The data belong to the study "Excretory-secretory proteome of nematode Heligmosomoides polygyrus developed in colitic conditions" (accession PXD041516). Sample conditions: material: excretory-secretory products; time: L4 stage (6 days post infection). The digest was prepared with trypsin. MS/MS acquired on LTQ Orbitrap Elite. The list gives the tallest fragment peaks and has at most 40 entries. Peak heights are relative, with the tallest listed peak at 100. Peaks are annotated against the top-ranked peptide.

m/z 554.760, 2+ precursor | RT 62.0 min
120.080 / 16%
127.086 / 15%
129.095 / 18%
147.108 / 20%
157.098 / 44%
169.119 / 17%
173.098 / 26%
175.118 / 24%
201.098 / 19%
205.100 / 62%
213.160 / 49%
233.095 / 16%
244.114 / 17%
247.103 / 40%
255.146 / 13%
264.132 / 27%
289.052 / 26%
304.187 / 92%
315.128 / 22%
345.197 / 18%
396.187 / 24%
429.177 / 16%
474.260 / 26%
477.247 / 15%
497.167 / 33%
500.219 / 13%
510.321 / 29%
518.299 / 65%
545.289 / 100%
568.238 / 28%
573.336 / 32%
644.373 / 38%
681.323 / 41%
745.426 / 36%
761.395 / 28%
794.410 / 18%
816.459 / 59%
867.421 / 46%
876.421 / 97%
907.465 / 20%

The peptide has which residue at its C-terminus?
R = arginine.

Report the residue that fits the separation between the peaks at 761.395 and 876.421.
A residue mass of 115.027, that of aspartate (D), matches the observed gap of 115.026.

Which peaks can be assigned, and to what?
175.118 -> y1 +R, 761.395 -> y6, 876.421 -> y7 +D, 233.095 -> b2 +TM, 205.100 -> a2, 120.080 -> immonium F

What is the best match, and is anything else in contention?
1. TMDNEPVFR	99%